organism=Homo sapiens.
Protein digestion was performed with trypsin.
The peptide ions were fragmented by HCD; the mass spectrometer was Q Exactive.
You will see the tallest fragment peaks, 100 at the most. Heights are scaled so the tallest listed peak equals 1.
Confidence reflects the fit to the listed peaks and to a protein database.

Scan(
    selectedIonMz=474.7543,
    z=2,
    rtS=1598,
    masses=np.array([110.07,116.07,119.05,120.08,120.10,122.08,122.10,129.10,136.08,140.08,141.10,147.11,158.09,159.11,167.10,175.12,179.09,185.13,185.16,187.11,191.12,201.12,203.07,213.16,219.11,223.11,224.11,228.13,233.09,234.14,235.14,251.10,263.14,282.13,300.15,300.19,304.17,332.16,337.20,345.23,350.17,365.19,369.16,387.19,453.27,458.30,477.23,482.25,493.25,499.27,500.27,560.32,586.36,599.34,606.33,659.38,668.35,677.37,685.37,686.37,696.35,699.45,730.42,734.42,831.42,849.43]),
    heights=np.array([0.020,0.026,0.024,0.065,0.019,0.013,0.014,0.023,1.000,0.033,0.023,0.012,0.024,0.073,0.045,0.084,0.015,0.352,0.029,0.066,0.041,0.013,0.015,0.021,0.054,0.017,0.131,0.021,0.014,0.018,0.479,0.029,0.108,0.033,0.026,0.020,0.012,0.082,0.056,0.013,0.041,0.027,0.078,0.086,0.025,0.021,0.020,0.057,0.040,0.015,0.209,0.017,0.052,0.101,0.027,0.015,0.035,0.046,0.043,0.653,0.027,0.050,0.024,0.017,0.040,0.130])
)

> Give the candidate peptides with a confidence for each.
VYSVLSDR[+10.0083], firm, 99%

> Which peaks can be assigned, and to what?
136.08  imm Y
686.37  y6+
235.14  a2+
185.13  y1+
500.27  y4+
849.43  y7+
263.14  b2+
599.34  y5+
387.19  y3+
332.16  b3-H2O+
159.11  internal-SV-CO
187.11  internal-SV
350.17  b3+
831.42  y7-H2O+
185.16  internal-VL-CO
251.10  internal-YS
300.15  y2+
213.16  internal-VL
300.19  internal-SVL
223.11  internal-YS-CO
203.07  internal-SD
233.09  internal-YS-H2O
201.12  internal-LS

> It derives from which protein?
DnaJ homolog subfamily C member 9 (DNAJC9, Q8WXX5), residues 65 to 72.

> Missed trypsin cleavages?
No missed cleavages.

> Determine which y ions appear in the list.
y1, y2, y3, y4, y5, y6 and y7.